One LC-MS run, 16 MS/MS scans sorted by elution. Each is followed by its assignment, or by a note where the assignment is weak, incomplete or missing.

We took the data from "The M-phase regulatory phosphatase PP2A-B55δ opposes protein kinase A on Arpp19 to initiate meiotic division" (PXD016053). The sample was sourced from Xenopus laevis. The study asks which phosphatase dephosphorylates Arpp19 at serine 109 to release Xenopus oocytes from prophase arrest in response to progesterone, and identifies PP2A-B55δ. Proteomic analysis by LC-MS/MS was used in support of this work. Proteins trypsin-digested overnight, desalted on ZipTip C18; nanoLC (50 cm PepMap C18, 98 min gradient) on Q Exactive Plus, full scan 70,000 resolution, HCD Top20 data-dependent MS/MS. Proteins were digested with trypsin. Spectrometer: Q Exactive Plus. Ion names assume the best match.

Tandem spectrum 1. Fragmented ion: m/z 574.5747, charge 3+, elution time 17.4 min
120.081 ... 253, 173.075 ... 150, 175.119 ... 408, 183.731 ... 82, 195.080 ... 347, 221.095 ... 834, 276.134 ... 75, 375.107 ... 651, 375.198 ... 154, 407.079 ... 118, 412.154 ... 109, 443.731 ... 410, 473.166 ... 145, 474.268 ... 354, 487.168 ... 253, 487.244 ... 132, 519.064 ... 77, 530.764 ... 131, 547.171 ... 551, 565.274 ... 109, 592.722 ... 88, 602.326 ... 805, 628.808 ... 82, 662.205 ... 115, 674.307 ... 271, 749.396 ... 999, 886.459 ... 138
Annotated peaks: none
Match: no peptide assigned
Observed mass: 1720.702 Da

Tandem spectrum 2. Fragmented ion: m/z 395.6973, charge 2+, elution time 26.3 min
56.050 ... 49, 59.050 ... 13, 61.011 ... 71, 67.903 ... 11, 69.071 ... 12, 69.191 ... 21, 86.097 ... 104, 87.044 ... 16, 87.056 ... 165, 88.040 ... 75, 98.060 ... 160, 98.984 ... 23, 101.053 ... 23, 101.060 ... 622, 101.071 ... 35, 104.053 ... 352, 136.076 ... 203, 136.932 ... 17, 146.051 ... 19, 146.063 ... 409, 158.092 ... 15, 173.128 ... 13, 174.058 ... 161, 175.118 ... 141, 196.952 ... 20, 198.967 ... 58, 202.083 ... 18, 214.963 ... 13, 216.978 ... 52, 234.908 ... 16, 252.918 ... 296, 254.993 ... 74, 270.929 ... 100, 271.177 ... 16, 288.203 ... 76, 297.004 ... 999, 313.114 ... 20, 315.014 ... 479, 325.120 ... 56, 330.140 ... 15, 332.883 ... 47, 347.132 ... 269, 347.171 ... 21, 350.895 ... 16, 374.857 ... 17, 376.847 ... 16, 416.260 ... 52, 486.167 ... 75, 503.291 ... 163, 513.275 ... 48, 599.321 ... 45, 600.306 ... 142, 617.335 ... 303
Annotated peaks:
mz,ion
175.118,y1 +R
288.203,y2 +L
503.291,y4 +NT
617.335,y6 +GG
174.058,b1 +[Acetyl]-M
158.092,y1-NH3
271.177,y2-NH3
599.321,y6-H2O
600.306,y6-NH3
486.167,b5-NH3
146.063,a1
330.140,internal-GGNT
86.097,L/I immonium
87.056,N immonium
104.053,M immonium
Match: [Acetyl]-MGGNTLR
Estimated probability: 60%
Observed mass: 789.380 Da

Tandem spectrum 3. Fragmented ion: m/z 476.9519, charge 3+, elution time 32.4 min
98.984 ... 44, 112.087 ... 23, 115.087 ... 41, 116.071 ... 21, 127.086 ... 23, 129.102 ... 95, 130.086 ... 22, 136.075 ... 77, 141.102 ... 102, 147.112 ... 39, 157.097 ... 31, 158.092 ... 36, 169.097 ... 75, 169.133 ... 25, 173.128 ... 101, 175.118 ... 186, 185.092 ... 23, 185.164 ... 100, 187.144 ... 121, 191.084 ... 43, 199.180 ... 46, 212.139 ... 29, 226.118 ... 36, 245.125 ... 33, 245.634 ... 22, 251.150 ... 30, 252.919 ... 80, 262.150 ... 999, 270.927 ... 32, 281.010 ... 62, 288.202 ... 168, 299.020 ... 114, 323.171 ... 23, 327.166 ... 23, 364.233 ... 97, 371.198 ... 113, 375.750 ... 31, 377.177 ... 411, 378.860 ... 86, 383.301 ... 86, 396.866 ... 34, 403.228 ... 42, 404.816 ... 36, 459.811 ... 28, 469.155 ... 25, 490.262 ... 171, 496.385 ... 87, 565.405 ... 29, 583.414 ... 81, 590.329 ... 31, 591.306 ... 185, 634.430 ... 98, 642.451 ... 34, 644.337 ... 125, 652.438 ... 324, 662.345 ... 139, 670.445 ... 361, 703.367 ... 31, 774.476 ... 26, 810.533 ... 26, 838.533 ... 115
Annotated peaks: none
Match: no peptide assigned
Observed mass: 1427.834 Da

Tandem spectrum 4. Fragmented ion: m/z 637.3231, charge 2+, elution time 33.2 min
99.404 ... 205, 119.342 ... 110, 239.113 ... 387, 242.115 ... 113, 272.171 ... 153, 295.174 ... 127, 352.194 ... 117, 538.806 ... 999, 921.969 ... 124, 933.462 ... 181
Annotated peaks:
mz,ion
272.171,y2 +PR
933.462,y9
242.115,b3 +GPS
Match: GPSVSTISGSEPR
Estimated probability: 80%
Observed mass: 1272.632 Da

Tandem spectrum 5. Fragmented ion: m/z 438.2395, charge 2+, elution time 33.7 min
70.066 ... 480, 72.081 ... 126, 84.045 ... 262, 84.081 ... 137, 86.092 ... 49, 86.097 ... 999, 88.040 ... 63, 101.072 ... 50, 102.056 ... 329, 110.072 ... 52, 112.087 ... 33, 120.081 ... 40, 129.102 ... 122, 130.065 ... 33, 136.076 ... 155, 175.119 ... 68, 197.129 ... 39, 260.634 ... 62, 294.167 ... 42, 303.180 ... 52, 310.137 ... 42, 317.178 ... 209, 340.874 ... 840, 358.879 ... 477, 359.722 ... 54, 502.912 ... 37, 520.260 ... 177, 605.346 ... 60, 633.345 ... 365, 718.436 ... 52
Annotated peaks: none
Match: unidentified
Observed mass: 874.464 Da

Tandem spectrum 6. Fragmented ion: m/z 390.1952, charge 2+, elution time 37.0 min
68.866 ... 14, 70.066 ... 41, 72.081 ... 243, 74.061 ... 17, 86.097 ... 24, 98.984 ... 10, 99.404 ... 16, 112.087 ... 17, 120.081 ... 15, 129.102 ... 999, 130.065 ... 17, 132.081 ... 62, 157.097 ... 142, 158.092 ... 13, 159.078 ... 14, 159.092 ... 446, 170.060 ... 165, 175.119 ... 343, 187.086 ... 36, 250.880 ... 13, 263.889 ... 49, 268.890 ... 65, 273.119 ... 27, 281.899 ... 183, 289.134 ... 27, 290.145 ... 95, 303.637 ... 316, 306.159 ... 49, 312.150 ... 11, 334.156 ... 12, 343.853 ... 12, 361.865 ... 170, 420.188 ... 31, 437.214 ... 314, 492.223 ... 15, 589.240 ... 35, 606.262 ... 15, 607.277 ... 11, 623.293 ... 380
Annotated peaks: none
Match: unidentified
Observed mass: 778.376 Da

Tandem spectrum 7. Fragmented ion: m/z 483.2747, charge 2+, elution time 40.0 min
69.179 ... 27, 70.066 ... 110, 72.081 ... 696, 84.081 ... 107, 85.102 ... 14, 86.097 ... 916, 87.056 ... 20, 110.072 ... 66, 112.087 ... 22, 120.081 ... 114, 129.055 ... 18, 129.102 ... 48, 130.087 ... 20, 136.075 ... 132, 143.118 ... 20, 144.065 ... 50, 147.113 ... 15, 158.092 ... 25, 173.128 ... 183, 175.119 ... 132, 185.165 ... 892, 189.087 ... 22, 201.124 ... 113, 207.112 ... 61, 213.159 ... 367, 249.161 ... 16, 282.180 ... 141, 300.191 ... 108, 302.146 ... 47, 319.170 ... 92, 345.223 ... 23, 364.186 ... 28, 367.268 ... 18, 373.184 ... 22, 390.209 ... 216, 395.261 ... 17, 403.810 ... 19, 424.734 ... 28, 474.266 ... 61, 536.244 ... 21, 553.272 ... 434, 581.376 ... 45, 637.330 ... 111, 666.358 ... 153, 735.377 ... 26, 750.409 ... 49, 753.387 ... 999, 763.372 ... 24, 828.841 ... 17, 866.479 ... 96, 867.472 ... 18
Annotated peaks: none
Match: unidentified
Observed mass: 964.535 Da

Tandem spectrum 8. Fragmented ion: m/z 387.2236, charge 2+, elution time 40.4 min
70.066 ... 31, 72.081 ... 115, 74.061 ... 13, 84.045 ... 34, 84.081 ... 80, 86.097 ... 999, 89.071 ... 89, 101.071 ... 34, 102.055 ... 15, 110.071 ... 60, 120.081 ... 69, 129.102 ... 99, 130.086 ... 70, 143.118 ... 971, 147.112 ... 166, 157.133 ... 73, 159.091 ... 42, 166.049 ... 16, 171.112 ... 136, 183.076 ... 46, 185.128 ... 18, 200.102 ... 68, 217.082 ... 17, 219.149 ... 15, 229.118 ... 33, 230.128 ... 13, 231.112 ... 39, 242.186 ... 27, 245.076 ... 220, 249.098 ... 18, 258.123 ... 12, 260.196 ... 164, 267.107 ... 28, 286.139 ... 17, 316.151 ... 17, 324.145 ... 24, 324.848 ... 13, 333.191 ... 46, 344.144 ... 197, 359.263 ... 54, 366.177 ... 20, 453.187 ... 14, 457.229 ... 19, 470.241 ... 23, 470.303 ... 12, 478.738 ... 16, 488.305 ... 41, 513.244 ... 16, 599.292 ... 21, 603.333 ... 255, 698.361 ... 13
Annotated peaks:
mz,ion
147.112,y1 +K
260.196,y2 +L
359.263,y3 +V
488.305,y4 +E
603.333,y5 +D
171.112,b2 +GL
286.139,b3 +D
129.102,y1-H2O
130.086,y1-NH3
242.186,y2-H2O
143.118,a2
217.082,internal-DE-CO
229.118,internal-LD
245.076,internal-DE
344.144,internal-DEV
457.229,internal-LDEV
72.081,V immonium
84.045,E-H2O immonium
84.081,K-NH3 immonium
86.097,L/I immonium
102.055,E immonium
Match: GLDEVLK
Estimated probability: 80%
Observed mass: 772.433 Da

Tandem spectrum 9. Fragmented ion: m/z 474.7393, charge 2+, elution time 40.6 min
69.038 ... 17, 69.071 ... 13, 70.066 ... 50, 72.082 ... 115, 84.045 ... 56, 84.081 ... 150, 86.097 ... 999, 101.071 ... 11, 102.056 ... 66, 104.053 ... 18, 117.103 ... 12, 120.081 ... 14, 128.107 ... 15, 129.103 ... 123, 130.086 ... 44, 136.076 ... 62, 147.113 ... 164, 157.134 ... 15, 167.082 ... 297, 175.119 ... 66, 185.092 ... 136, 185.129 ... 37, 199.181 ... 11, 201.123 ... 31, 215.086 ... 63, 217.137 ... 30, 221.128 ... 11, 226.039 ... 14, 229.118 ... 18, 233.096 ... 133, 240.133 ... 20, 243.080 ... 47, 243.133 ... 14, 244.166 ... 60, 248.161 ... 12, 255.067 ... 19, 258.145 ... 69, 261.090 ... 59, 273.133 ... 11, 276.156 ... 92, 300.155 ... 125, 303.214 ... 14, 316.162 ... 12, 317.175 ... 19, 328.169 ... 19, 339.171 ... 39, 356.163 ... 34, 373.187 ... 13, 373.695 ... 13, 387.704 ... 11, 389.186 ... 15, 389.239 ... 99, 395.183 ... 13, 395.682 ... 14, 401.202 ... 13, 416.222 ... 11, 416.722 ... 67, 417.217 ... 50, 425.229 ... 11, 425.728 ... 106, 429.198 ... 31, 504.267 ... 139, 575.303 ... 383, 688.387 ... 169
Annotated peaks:
mz,ion
147.113,y1 +K
276.156,y2 +E
389.239,y3 +L
504.267,y4 +D
575.303,y5 +A
688.387,y6 +I
261.090,b2 +EM
129.103,y1-H2O
130.086,y1-NH3
258.145,y2-H2O
243.080,b2-H2O
356.163,b3-H2O
102.056,a1
233.096,a2
157.134,internal-IA-CO
185.129,internal-IA
201.123,internal-DL-CO
229.118,internal-DL
243.133,internal-LE
300.155,internal-IAD
429.198,internal-ADLE
84.045,E-H2O immonium
84.081,K-NH3 immonium
86.097,L/I immonium
104.053,M immonium
Match: EMIADLEK
Estimated probability: 98%
Mods: none
Theoretical neutral mass: 947.4634 Da
Precursor mass error: +0.7 ppm
Matched intensity: 67%
Observed mass: 947.464 Da

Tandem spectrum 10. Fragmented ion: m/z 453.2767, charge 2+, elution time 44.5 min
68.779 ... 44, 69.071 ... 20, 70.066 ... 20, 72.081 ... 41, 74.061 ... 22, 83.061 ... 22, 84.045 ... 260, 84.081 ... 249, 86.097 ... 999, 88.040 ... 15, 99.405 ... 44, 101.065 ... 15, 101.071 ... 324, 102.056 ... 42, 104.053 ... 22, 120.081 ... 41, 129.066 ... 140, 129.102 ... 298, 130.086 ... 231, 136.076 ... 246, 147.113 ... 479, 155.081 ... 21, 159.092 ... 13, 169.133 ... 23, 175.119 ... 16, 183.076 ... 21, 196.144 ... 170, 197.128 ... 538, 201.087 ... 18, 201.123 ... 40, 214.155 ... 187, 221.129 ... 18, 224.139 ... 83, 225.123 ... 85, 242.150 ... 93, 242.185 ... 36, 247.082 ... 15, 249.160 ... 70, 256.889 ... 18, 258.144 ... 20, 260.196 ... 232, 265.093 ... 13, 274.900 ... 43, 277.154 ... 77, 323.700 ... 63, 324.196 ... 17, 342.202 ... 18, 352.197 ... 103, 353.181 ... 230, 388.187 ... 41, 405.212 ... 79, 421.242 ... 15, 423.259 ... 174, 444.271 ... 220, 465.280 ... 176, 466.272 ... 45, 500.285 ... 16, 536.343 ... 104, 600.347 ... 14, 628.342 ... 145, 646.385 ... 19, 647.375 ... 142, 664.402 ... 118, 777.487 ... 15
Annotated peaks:
mz,ion
147.113,y1 +K
260.196,y2 +L
423.259,y3 +Y
536.343,y4 +L
664.402,y5 +Q
777.487,y6 +I
242.150,b2 +QI
129.102,y1-H2O
130.086,y1-NH3
242.185,y2-H2O
647.375,y5-NH3
224.139,b2-H2O
225.123,b2-NH3
352.197,b3-H2O
353.181,b3-NH3
465.280,b4-H2O
628.342,b5-H2O
101.071,a1
214.155,a2
444.271,p-H2O²⁺
249.160,internal-LY-CO
277.154,internal-LY
405.212,internal-QLY
84.045,Q-NH3 immonium
84.081,K-NH3 immonium
86.097,L/I immonium
136.076,Y immonium
Match: QIQLYLK
Estimated probability: 98%
Mods: none
Theoretical neutral mass: 904.5382 Da
Precursor mass error: +0.7 ppm
Matched intensity: 76%
Observed mass: 904.539 Da

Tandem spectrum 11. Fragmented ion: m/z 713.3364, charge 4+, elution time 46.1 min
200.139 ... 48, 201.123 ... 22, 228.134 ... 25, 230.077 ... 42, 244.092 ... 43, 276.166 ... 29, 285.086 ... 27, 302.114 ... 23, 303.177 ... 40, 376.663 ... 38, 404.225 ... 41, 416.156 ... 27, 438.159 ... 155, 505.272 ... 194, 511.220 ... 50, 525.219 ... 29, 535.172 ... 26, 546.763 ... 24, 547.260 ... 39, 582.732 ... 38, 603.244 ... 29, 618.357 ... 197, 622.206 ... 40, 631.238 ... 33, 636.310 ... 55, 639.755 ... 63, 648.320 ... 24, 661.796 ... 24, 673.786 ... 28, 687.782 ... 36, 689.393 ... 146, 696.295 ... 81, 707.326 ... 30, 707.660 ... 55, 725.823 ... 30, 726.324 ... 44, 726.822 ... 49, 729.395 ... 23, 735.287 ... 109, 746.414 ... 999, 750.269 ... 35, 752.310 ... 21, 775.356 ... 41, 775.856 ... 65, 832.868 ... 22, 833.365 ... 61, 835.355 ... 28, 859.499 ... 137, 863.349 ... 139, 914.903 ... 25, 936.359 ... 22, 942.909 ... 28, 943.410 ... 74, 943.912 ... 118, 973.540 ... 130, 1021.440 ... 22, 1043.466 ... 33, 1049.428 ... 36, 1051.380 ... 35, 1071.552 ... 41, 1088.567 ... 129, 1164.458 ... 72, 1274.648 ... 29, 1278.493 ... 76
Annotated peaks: none
Match: no confident match
Observed mass: 2849.316 Da

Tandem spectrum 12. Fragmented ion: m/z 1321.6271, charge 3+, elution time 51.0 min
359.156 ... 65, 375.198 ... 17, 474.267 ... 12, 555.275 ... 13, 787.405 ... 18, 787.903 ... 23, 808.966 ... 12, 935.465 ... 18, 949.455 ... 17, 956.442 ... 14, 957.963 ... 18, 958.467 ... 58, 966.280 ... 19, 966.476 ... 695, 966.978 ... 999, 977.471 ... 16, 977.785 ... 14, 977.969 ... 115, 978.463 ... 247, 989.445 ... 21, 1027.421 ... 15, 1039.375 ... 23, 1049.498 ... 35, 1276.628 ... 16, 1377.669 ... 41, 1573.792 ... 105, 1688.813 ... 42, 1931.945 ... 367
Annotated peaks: none
Match: not identified
Observed mass: 3961.859 Da

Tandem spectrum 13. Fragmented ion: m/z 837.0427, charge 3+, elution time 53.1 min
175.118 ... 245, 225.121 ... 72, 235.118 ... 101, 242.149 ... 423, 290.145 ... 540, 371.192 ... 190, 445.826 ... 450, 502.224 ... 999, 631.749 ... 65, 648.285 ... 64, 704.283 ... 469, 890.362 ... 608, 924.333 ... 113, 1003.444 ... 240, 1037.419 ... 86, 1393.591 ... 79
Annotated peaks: none
Match: unassigned
Observed mass: 2508.106 Da

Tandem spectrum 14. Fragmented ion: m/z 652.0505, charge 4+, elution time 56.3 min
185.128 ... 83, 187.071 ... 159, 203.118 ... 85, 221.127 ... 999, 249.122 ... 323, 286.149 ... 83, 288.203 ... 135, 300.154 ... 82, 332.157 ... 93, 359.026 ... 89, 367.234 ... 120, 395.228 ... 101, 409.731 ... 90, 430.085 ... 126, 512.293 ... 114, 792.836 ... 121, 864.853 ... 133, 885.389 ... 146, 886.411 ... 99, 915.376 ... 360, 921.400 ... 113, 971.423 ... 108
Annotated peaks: none
Match: unassigned
Observed mass: 2604.173 Da

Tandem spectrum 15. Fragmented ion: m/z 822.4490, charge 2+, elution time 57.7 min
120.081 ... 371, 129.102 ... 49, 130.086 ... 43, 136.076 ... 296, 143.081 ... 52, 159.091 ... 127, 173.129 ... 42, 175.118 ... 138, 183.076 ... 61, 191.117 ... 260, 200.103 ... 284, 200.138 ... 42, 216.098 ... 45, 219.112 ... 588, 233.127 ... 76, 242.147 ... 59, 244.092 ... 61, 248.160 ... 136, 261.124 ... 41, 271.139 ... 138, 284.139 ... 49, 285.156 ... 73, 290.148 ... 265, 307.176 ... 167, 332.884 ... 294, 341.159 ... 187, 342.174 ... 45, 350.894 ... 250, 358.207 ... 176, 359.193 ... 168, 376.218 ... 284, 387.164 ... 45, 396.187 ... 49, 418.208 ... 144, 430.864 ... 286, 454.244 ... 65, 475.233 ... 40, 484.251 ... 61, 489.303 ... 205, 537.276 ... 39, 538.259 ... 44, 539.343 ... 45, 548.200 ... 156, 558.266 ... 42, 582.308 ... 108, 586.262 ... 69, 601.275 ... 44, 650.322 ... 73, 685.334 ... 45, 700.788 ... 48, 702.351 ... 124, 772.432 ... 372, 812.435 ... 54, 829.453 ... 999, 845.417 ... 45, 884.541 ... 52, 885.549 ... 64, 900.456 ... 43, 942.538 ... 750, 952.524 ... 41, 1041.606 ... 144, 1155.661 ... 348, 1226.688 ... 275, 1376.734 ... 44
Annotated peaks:
mz,ion
175.118,y1 +R
290.148,y2 +D
418.208,y3 +Q
829.453,b7
1155.661,b10 +PKT
1226.688,b11 +A
812.435,b7-NH3
Match: LADM[Oxidation]LRIPKTAQDR
Estimated probability: 40%
Observed mass: 1642.883 Da

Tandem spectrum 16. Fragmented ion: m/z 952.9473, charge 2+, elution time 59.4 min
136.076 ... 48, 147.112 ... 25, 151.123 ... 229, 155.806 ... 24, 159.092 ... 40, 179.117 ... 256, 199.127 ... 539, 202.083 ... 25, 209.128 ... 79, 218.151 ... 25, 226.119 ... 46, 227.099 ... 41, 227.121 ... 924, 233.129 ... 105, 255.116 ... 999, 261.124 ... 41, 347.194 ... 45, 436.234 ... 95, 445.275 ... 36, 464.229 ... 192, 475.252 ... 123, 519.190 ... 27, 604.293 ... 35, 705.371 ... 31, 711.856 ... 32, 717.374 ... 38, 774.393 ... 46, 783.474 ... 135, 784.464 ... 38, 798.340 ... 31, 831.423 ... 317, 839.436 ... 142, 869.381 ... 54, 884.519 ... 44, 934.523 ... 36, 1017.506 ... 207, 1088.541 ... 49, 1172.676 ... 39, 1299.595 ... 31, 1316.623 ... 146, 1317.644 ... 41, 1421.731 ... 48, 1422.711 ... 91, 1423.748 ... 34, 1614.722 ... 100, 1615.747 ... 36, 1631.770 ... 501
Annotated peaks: none
Match: no reliable match
Observed mass: 1903.880 Da